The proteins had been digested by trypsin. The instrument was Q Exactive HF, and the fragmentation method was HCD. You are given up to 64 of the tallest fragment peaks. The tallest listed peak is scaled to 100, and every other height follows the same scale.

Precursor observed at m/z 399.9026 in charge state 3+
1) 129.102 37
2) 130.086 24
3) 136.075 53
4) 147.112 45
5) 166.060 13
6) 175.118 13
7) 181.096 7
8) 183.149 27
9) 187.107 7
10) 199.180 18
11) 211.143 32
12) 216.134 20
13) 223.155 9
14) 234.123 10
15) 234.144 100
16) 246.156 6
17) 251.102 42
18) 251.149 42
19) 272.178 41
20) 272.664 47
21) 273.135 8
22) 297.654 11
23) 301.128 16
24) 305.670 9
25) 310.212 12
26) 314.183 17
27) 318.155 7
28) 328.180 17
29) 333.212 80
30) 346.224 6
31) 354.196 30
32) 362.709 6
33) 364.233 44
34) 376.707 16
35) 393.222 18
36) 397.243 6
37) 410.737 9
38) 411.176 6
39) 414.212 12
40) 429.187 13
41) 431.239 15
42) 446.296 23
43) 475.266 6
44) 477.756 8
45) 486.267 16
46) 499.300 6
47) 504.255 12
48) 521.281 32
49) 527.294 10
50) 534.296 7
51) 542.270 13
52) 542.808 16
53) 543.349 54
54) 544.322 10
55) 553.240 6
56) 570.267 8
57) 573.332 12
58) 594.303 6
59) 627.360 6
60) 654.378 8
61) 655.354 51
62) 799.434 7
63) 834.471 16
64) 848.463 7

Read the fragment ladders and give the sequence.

With m/z 399.9026 and charge 3+, the precursor has a neutral mass of 1196.686 Da.

y series | from C-terminus | start H2O + H+ (19.018):
y1 147.112: +128.094 = K
y2 234.144: +87.032 = S
y3 333.212: +99.068 = V
y4 446.296: +113.084 = L/I
y5 543.349: +97.053 = P
y7 834.471: +291.122 = maybe Q + Y; order not shown
Spacing between the final y ion and MH+: 363.22 = a gap of unknown composition

b series, N-terminal residue first, counted from a proton (1.007):
b ion 364.233: +363.226 = a gap of unknown composition
b ion 527.294: +163.061 = Y
b ion 655.354: +128.060 = Q

So far the sequence reads [363.226]YQPLVSK, with masses in place of the unread parts. Leu and Ile weigh the same, so both are written L.

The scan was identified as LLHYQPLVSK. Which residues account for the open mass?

Gap 363.226 -> LLH (363.227)
The whole peptide comes to 1196.692 Da, against 1196.686 measured.

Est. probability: 99%
Fragment matches: y1 (147.112) | y2 (234.144) | y3 (333.212) | y4 (446.296) | y5 (543.349) | y5^2 (272.178) | y7 (834.471) | y8^2 (486.267) | y9^2 (542.808) | b3 (364.233) | b4 (527.294) | b5 (655.354) | b5^2 (328.180) | b6^2 (376.707) | y1-H2O (129.102) | y1-NH3 (130.086) | y2-H2O (216.134) | y6-NH3 (654.378) | y8-NH3^2 (477.756) | y9-NH3^2 (534.296) | b3-H2O (346.224) | b7-NH3 (848.463) | a2 (199.180) | a4 (499.300) | a5 (627.360) | int PL-CO (183.149) | int VS (187.107) | int PL (211.143) | int LH-CO (223.155) | int LH (251.149) | int HY-CO (273.135) | int HY (301.128) | int PLV (310.212) | int PLVS (397.243) | int LHY (414.212) | int HYQ (429.187) | int LHYQ (542.270) | imm Y (136.075)